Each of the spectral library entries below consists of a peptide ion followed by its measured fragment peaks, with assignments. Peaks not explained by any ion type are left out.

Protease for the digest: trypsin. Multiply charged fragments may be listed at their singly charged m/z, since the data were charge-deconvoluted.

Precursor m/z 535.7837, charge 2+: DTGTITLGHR
110.0713 <49.9%> (immonium H), 175.1188 <30.0%> (y1), 189.0866 <43.4%> (a2), 199.0710 <17.3%> (b2-H2O), 217.0814 <19.7%> (b2), 256.0930 <19.5%> (b3-H2O),
357.1399 <24.5%> (b4-H2O), 369.1993 <30.5%> (y3), 375.1509 <14.3%> (b4), 482.2832 <26.6%> (y4), 583.3321 <100.0%> (y5), 696.4171 <52.3%> (y6),
797.4610 <17.9%> (y7), 836.4758 <15.0%> (y8-H2O), 854.4844 <62.9%> (y8)
Estimated probability: 99%

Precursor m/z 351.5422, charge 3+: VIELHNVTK
102.0553 <12.7%> (immonium E), 110.0715 <26.6%> (immonium H), 129.1023 <100.0%> (y1-H2O), 130.0864 <28.5%> (y1-NH3), 147.1128 <49.3%> (y1), 185.1648 <62.1%> (a2),
213.1597 <11.9%> (b2), 248.1603 <14.1%> (y2), 461.2729 <13.5%> (y4), 598.3303 <37.1%> (y5), 711.4151 <23.2%> (y6), 822.4442 <26.7%> (y7-H2O),
953.5453 <9.0%> (y8)
Estimated probability: 99%

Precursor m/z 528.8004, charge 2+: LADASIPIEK
102.0554 <8.5%> (immonium E), 129.1023 <38.5%> (y1-H2O), 130.0864 <13.9%> (y1-NH3), 147.1128 <23.0%> (y1), 157.1336 <46.3%> (a2), 185.1286 <25.3%> (b2),
276.1553 <11.6%> (y2), 300.1554 <15.1%> (b3), 486.2924 <100.0%> (y4), 686.4120 <12.5%> (y6), 757.4457 <14.5%> (y7), 872.4744 <40.7%> (y8),
943.5140 <18.4%> (y9)
Estimated probability: 99%

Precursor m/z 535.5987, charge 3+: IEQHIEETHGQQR
101.0710 <14.1%> (immonium Q), 110.0716 <88.6%> (immonium H), 175.1190 <18.7%> (y1), 215.1392 <37.3%> (a2), 223.1552 <14.1%> (int HI-CO), 243.1339 <24.2%> (b2),
251.1496 <13.2%> (int HI), 266.1247 <7.1%> (int QH), 428.2068 <6.9%> (y7++), 488.2577 <79.5%> (y4), 491.2282 <6.6%> (b4-NH3), 508.2525 <16.0%> (b4),
609.2899 <10.2%> (y10-NH3++), 625.3151 <56.0%> (y5), 672.8246 <20.4%> (y11-H2O++), 726.3643 <44.0%> (y6), 737.3481 <14.1%> (y12-H2O++), 855.4094 <15.9%> (y7),
966.4397 <15.0%> (y8-H2O), 984.4486 <66.7%> (y8), 1097.5347 <64.9%> (y9), 1234.5924 <85.1%> (y10), 1345.6274 <100.0%> (y11-NH3), 1473.6837 <38.3%> (y12-H2O),
1474.6686 <13.7%> (y12-NH3), 1491.7003 <19.8%> (y12)
Estimated probability: 99%